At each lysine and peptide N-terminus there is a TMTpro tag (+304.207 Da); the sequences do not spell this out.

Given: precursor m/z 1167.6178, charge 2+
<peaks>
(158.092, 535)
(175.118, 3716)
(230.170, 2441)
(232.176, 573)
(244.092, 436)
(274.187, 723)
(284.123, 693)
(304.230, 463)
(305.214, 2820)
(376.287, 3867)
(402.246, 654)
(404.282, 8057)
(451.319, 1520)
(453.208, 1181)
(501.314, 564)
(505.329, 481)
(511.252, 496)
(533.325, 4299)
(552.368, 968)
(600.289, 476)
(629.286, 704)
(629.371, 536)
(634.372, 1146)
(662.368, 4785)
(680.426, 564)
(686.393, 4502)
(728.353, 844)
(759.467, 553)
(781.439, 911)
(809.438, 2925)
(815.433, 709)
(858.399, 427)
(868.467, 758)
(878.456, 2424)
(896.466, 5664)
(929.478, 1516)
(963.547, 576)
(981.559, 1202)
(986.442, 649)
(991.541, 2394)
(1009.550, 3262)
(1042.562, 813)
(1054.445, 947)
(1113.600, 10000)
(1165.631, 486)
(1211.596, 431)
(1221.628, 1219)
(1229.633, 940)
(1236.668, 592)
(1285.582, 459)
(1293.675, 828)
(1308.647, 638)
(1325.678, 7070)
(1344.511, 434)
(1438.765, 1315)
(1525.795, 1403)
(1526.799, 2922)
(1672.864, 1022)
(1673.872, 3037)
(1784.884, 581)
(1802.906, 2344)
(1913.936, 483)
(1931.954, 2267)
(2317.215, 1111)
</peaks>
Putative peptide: VEEFSLPDALNEGQVQVR
How sure: confident, 99%
Monoisotopic mass: 2333.2188 Da
Error: +1.0 ppm
Backbone bonds with an ion: 16 of 17
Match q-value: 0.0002
Protein: Prostaglandin reductase 2 (Ptgr2, Q8VDQ1)
Neutral mass: 2333.221 Da
Annotated peaks:
* 175.118 = y1
* 274.187 = y2
* 402.246 = y3
* 501.314 = y4
* 629.371 = y5
* 686.393 = y6
* 815.433 = y7
* 929.478 = y8
* 1042.562 = y9
* 1113.600 = y10
* 1325.678 = y12
* 1438.765 = y13
* 1525.795 = y14
* 1672.864 = y15
* 404.282 = b1
* 533.325 = b2
* 662.368 = b3
* 809.438 = b4
* 896.466 = b5
* 1009.550 = b6
* 1221.628 = b8
* 158.092 = y1-NH3
* 1211.596 = y11-NH3
* 1308.647 = y12-NH3
* 1784.884 = y16-NH3
* 1913.936 = y17-NH3
* 878.456 = b5-H2O
* 991.541 = b6-H2O
* 376.287 = a1
* 505.329 = a2
* 634.372 = a3
* 781.439 = a4
* 868.467 = a5
* 981.559 = a6
* 244.092 = NE internal
* 284.123 = PDA internal
* 511.252 = PDALN internal
* 305.214 = cleaved tag

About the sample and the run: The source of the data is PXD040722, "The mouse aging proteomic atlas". The sample analysed here came from Mus musculus. Proteomic atlas of aging across eight mouse tissues (aorta, brain, heart, kidney, liver, lung, gastrocnemius muscle, abdominal skin) from male mice aged 6, 15, 24 and 30 months, with 4 biological replicates per age. Whole-tissue lysates and, for five tissues, a low-soluble protein-enriched fraction were analysed with TMT16plex labelling, so each multiplexed run combines all ages. Sample details: strain: C57BL/6J; genotype: wild type; mixed in run: ages 6, 15, 24 and 30 months. Proteolysis was carried out with trypsin. The instrument used was Orbitrap Fusion Lumos.